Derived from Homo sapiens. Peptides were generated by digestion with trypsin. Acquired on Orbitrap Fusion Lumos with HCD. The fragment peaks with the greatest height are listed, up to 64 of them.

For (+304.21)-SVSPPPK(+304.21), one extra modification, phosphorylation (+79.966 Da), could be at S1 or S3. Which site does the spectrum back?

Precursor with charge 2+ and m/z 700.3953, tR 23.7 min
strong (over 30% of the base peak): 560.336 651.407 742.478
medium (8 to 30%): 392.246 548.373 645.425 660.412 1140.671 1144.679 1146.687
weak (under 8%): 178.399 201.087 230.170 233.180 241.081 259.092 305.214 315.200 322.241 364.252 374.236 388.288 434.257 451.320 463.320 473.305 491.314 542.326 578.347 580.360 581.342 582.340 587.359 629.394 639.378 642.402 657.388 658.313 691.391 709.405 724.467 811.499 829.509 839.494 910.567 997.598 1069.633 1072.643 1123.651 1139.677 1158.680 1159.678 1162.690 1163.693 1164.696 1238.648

The site that agrees with b1 at 392.246 and b2 at 491.314 is S3 and not S1. Modified at S3: (+304.21)-SVS(+79.97)PPPK(+304.21).

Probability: 99%
Peak labels: y1 451.320; y2 548.373; y3 645.425; y4 742.478; b1 392.246; b2 491.314; b3 658.313; y4-H2O 724.467; y5-H3PO4 811.499; y6-H3PO4 910.567; b2-H2O 473.305; b3-H3PO4 560.336; b4-H3PO4 657.388; a1 364.252; a2 463.320; precursor-H3PO4^2+ 651.407; precursor-H2O^2+ 691.391; intact tag 305.214